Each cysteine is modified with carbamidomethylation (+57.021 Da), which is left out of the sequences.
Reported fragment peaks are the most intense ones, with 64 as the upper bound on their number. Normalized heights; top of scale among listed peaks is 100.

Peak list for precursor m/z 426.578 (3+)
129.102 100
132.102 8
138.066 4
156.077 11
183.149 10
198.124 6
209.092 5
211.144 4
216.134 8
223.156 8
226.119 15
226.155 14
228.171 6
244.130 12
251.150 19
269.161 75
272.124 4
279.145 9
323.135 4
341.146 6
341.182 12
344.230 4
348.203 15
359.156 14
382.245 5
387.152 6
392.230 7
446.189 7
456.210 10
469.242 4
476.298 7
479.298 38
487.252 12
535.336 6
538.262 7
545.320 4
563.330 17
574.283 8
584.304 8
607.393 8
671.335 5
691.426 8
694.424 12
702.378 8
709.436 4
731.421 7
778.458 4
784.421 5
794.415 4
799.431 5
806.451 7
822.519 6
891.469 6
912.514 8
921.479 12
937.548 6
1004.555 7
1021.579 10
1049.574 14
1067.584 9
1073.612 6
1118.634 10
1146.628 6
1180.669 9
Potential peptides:
1. PKDDKSKPIHL | high, 99%
Monoisotopic mass: 1276.7139 Da | Matched intensity: 45% | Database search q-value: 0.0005 | From protein: Large ribosomal subunit protein uL3 (rpl-3, P50880) | Order not fixed by the main ion series: none
Matched peaks: 132.10: y1 | 226.16: b2 | 251.15: y2-H2O | 269.16: y2 | 341.18: b3 | 344.23: int(KSK) | 348.20: int(PIH) | 359.16: int(KDD) | 382.25: y3 | 446.19: int(DDKS) | 456.21: b4 | 476.30: int(KPIH) | 479.30: y4 | 487.25: int(KDDK) | 584.30: b5 | 607.39: y5 | 671.34: b6 | 694.42: y6 | 799.43: b7 | 822.52: y7 | 937.55: y8 | 1118.63: a10 | 1146.63: b10 | 1180.67: y10

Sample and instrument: In terms of species, the sample is from Caenorhabditis elegans. Meiotic nuclei isolated from young adults; anti-HA immunoprecipitation of SYP-4::HA, SDS-PAGE, in-gel trypsin or chymotrypsin digestion; nanoLC C18 (HSS T3) coupled to Orbitrap Fusion Lumos, positive mode, data-dependent MS/MS; Mascot search with phospho (STY). The sample: strain: syp-4::ha(ie29); gfp::cosa-1(meIs8); genotype: HA-tagged SYP-4, GFP-tagged COSA-1; material: meiotic nuclei from germline; time: young adult (48 hours after L1); medium: peptone-enriched nematode growth medium with E. coli OP50; treatment: bait: anti-HA antibody (SYP-4::HA); extract: anti-HA immunoprecipitation, in-gel digestion. Protease for the digest: chymotrypsin.